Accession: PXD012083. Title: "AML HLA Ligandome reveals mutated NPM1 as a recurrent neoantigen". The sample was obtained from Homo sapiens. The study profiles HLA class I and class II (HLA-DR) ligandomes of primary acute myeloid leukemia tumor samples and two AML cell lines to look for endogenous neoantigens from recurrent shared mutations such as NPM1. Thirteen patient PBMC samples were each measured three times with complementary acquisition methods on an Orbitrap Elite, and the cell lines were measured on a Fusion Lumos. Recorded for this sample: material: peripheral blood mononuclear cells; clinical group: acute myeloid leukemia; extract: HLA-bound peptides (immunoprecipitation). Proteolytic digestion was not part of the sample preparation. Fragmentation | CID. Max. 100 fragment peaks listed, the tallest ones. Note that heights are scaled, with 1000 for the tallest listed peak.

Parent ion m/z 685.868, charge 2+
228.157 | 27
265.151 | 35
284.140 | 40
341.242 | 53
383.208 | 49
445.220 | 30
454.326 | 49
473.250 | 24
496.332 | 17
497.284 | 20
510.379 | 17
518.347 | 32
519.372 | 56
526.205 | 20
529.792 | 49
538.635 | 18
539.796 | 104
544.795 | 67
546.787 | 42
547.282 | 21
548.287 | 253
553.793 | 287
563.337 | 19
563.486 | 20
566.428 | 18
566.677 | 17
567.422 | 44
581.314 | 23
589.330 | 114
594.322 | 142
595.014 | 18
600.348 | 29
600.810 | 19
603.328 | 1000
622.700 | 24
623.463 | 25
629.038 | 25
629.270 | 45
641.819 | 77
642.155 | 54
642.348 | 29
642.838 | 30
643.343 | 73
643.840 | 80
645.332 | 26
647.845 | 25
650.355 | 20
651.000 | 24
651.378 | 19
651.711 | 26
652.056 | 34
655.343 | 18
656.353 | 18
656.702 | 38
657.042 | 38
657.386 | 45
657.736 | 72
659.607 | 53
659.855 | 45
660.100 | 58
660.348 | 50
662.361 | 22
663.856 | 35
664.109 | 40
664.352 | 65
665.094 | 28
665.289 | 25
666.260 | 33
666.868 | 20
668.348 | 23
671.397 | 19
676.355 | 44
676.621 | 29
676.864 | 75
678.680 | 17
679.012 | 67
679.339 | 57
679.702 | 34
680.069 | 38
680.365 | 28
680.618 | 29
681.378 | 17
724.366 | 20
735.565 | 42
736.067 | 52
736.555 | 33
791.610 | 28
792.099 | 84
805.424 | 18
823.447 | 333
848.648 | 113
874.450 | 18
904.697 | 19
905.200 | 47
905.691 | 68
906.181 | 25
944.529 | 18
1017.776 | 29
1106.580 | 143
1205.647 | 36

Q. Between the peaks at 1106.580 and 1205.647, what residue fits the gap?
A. The residue matching the gap of 99.067 is valine (V), residue mass 99.068.

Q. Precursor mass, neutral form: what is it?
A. Taking the proton mass 1.00728 off the m/z and then multiplying by 2 gives 1369.721 Da.

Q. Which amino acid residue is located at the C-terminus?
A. F, phenylalanine.

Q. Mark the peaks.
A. 265.151 -> y2; 284.140 -> int PW; 383.208 -> int PWV; 497.284 -> b4; 548.287 -> y4; 553.793 -> b9++; 594.322 -> b10-H2O++; 603.328 -> b10++; 676.864 -> prec-H2O++; 823.447 -> b7; 874.450 -> y7; 1106.580 -> b9; 1205.647 -> b10

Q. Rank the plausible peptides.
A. VIFHPTQPWVF (confidence 95%)

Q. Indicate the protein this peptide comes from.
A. Ribosome biogenesis protein BOP1 (BOP1, Q14137), residues 724 to 734.

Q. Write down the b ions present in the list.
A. b4, b7, b9 and b10.